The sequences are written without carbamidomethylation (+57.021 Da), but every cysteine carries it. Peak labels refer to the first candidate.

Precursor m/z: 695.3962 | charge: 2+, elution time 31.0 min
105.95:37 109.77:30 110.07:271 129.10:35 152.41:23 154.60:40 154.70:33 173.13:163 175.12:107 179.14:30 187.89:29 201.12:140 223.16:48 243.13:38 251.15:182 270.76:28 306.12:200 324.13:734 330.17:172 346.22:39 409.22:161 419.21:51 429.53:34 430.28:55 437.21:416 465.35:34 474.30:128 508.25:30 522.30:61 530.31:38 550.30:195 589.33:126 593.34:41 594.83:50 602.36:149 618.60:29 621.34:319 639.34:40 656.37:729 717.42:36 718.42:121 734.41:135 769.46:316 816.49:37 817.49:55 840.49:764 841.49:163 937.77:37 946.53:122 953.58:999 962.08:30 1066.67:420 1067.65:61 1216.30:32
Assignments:
175.12,y1
430.28,y4
656.37,y6
769.46,y7
840.49,y8
953.58,y9
1066.67,y10
602.36,y11^2
324.13,b3
437.21,b4
550.30,b5
621.34,b6
639.34,y6-NH3
306.12,b3-H2O
419.21,b4-H2O
409.22,a4
522.30,a5
593.34,a6
223.16,HL-CO internal
251.15,HL internal
110.07,Imm-H
Proposed peptides:
1. GEHLLAIPEAIAR (confidence 99%)
Chemical formula: C62H104N18O18 | Matched intensity: 75% | Bond coverage: 8 of 12 | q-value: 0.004 | Source protein: Uncharacterized protein (ANN_00970, A0ABQ8TUQ5) | Location: 101-113 | Measured neutral mass: 1388.778 Da | Cleavage: one end was not made by the enzyme | Order not fixed by the main ion series: G1-E2, P8-E9, A10-A12

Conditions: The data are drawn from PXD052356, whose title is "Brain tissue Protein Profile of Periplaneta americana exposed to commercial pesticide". The analysed material came from Periplaneta americana. Sample conditions: material: brain tissue; treatment: commercial pesticide (Laxman Rekha). The protease used was trypsin. Fragmentation: HCD; instrument: Q Exactive.